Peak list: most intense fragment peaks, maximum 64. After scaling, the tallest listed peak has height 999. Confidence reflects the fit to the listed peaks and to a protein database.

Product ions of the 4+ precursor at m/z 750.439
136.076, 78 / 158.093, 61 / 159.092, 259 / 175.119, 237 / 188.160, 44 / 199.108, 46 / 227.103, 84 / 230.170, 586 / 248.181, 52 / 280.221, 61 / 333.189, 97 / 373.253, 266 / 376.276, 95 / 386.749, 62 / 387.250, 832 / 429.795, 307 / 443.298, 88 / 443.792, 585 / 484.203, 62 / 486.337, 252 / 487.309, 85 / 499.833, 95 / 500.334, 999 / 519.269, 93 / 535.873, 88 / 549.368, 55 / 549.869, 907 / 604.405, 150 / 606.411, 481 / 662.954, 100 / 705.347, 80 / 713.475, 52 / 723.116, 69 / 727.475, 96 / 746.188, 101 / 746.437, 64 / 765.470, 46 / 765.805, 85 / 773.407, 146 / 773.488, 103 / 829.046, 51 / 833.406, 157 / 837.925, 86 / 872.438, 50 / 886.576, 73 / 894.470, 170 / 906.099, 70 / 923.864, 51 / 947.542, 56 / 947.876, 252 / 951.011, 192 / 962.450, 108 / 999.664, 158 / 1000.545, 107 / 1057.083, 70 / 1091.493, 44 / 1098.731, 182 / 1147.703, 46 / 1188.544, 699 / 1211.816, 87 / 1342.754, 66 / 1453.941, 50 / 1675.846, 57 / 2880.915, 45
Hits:
  [+229.1629]-K[+229.1629]GEILVIIEK[+229.1629]PEEQWWSAR (prob. 99%)
PTMs: a TMT 6/10/11-plex tag on the N-terminus, a TMT 6/10/11-plex tag on K1 and a TMT 6/10/11-plex tag on K10 | Elemental formula: C131[13C]12H227N30[15N]3O36 | Explained intensity: 80% | Cleavages seen: 15 of 18 | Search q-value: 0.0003
Interpreted peaks: 500.334 (b5^2), 549.869 (b6^2), 387.250 (b3^2), 1188.544 (y9), 230.170 (whole tag), 443.792 (b4^2), 606.411 (b7^2), 159.092 (imm(W)), 175.119 (y1), 951.011 (y13^2), 1098.731 (b6), 894.470 (y12^2), 999.664 (b5), 833.406 (y6), 604.405 (b10^3), 773.407 (y10^2), 962.450 (y7), 1000.545 (y14^2), 773.488 (b3), 746.188 (prec-17^4), 662.954 (b8^2), 333.189 (y3), 727.475 (b9^2), 519.269 (y4), 1211.816 (b7), 837.925 (y11^2), 765.805 (b14^3 iso1), 487.309 (int. EK[+229.1629]), 227.103 (int. PE), 705.347 (y5), 886.576 (b4), 1057.083 (y15^2), 906.099 (b10^2), 746.437 (prec-17^4 iso1), 484.203 (int. PEEQ), 158.093 (y1-17), 713.475 (int. IIEK[+229.1629]), 1453.941 (b9), 1147.703 (b14^2), 765.470 (b14^3), 199.108 (int. PE-28), 1091.493 (y8)

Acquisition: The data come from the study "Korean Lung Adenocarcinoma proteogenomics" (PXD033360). The analysed material came from Homo sapiens. Conditions of this sample: material: lung tissue; clinical group: never-smoker lung adenocarcinoma without EGFR or ALK alteration; extract: tryptic peptides, high-pH reversed-phase fraction, global proteome; fraction: 14. The proteins had been digested by trypsin. Which instrument and fragmentation? Q Exactive and HCD.